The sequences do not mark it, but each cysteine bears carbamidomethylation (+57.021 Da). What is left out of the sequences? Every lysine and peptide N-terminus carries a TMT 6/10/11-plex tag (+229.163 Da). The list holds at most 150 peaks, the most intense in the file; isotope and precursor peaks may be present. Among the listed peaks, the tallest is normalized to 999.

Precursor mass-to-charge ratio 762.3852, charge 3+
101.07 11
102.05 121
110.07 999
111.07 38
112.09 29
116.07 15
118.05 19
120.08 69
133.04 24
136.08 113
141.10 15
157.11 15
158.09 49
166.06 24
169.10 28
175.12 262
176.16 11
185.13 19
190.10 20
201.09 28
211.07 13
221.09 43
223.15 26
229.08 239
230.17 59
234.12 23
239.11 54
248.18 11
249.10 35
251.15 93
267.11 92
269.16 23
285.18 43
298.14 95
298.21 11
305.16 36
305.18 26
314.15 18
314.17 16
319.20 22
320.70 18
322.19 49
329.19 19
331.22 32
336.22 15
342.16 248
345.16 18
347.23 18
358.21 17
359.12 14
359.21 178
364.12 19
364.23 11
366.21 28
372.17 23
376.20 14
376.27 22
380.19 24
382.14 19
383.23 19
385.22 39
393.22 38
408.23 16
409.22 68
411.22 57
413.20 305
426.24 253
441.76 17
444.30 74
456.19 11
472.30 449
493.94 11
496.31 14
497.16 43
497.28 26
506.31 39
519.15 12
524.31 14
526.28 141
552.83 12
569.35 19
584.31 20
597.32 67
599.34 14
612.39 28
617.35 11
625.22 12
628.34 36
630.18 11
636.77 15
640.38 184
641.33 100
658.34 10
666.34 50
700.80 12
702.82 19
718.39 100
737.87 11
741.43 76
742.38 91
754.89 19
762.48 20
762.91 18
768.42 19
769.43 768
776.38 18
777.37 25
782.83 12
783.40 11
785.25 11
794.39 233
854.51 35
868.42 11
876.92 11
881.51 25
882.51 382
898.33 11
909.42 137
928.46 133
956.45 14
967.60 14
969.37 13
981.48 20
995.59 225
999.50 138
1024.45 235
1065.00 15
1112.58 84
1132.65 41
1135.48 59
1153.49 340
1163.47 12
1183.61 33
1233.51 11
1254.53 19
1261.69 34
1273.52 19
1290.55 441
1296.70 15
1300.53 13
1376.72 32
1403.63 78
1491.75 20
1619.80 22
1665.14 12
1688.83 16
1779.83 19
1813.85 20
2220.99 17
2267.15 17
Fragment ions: 175.12: y1 +R | 322.19: y2 +F | 393.22: y3 +A | 506.31: y4 +L | 666.34: y5 +C | 794.39: y6 +Q | 909.42: y7 +D | 1024.45: y8 +D | 1153.49: y9 +E | 1290.55: y10 +H | 1403.63: y11 +L | 1813.85: y15 | 359.21: b1 +E | 472.30: b2 +I | 569.35: b3 +P | 640.38: b4 +A | 769.43: b5 +E | 882.51: b6 +I | 995.59: b7 +L | 1132.65: b8 +H | 1261.69: b9 +E | 1376.72: b10 +D | 1491.75: b11 +D | 1619.80: b12 +Q | 1779.83: b13 +C | 157.11: y1-H2O | 158.09: y1-NH3 | 305.16: y2-NH3 | 376.20: y3-NH3 | 777.37: y6-NH3 | 1135.48: y9-H2O | 1273.52: y10-NH3 | 636.77: y10-H2O²⁺ | 331.22: a1 | 444.30: a2 | 612.39: a4 | 741.43: a5 | 854.51: a6 | 967.60: a7 | 141.10: int(PA-CO) | 169.10: int(PA) | 185.13: int(LA) | 201.09: int(AE) | 223.15: int(LH-CO) | 239.11: int(HE-CO) | 249.10: int(HE-H2O) | 251.15: int(LH) | 267.11: int(HE) | 298.14: int(PAE) | 314.17: int(AEI) | 345.16: int(CLA) | 359.12: int(DDQ) | 364.12: int(HED-H2O) | 364.23: int(ILH) | 380.19: int(LHE) | 382.14: int(HED) | 411.22: int(IPAE) | 497.16: int(HEDD) | 519.15: int(DDQC) | 524.31: int(PAEIL) | 101.07: Imm-Q | 102.05: Imm-E | 110.07: Imm-H | 112.09: Imm-R-NH3 | 120.08: Imm-F | 133.04: Imm-C(cam) | 230.17: intact tag | 111.07: Imm-H 13C
Rank 1: EIPAEILHEDDQCLAFR
Confidence in the match: 99%
Precursor mass error: -1.0 ppm | Explained intensity: 68% | Cleavages seen: 16 of 16 | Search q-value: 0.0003 | From protein: HIT domain-containing protein (NEMVEDRAFT_v1g231092, A7SX81) | Location: 15-31 | Protein's organism: Nematostella vectensis | Stretches of unproven order: none

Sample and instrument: The sample was prepared from Nematostella vectensis. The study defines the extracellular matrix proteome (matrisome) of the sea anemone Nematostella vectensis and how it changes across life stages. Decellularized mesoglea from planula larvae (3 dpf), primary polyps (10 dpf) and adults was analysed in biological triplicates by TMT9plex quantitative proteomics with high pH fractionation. The sample: material: decellularized mesoglea (extracellular matrix). Proteolysis: trypsin. Data were collected on Q Exactive.